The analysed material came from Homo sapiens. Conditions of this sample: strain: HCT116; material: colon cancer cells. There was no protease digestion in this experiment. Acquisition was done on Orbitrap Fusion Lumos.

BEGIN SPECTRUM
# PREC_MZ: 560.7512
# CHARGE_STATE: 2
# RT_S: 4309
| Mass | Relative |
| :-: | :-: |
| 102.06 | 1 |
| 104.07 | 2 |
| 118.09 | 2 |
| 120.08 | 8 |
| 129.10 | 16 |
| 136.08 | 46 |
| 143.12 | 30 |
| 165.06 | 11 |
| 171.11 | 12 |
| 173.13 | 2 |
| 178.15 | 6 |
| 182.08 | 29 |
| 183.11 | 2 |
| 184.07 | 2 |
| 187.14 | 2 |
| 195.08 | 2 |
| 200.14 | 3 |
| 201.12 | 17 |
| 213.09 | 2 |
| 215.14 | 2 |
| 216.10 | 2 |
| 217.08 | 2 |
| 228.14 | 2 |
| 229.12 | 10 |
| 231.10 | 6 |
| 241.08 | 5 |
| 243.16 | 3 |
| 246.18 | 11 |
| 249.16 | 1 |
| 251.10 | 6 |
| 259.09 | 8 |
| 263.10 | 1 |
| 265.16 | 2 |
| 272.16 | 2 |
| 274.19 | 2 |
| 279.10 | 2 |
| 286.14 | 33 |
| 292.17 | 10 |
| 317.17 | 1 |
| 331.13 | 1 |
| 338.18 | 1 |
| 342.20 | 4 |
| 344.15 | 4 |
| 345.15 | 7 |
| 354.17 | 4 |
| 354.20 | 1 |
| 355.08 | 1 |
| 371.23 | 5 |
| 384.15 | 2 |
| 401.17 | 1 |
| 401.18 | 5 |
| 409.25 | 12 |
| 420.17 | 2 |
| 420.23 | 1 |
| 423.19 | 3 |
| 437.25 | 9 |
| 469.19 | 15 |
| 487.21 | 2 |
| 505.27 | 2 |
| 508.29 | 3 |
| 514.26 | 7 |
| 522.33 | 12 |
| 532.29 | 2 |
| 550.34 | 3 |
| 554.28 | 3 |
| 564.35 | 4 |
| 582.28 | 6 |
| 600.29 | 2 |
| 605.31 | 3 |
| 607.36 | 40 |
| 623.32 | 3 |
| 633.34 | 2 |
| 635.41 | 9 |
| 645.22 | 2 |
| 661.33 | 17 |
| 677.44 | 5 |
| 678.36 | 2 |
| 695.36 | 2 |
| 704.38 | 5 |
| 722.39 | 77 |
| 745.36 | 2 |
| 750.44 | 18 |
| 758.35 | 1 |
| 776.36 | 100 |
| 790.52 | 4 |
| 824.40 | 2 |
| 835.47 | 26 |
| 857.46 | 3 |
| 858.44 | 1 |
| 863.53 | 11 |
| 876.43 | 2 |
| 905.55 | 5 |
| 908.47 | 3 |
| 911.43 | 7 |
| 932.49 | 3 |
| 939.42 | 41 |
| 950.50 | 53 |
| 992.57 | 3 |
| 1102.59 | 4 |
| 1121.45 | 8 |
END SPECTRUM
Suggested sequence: DERIFDYY (confidence 0.99)
Chemical formula: C52H69N11O17
Bonds covered: 6 of 7
Species: Homo sapiens
Order not fixed by the main ion series: D1-E2
Matched peaks:
102.06  imm E
120.08  imm F
136.08  imm Y
182.08  y1
217.08  a2
345.15  y2
384.15  b3-NH3
401.18  b3
514.26  b4
532.29  internal RIFD
633.34  a5
661.33  b5
758.35  b6-H2O
776.36  b6
876.43  y6
911.43  a7
939.42  b7
Likely interfering peptide: GLDIDGIYRV/2 at m/z 560.80, with y1 118.09, b2 171.11, y2 274.19, b3 286.14, y3 437.25, y4 550.34, y5 607.36, y6 722.39, y7 835.47, y8 950.50